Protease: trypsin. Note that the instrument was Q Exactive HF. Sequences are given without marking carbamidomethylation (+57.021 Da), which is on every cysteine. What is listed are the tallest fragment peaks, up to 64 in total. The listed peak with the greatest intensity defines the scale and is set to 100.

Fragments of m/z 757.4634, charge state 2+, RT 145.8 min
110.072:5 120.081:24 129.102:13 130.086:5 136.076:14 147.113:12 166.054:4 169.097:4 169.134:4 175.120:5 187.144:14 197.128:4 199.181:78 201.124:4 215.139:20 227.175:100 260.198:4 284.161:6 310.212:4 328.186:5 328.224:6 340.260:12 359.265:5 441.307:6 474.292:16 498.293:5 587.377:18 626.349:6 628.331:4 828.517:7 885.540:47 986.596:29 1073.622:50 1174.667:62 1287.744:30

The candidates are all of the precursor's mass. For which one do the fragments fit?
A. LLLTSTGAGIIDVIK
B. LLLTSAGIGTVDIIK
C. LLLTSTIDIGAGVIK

Choice A (LLLTSTGAGIIDVIK). Series b and y, matched ions: 14 for A, 10 for B and 11 for C.

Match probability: 0.99
Annotation:
mz,ion
129.102,y1-H2O
130.086,y1-NH3
147.113,y1
187.144,internal LT-CO
197.128,internal LT-H2O
199.181,a2
215.139,internal LT
227.175,b2
260.198,y2
310.212,internal LLT-H2O
328.186,internal IDV
328.224,internal LLT
340.260,b3
359.265,y3
441.307,b4
474.292,y4
587.377,y5
828.517,y8
885.540,y9
986.596,y10
1073.622,y11
1174.667,y12
1287.744,y13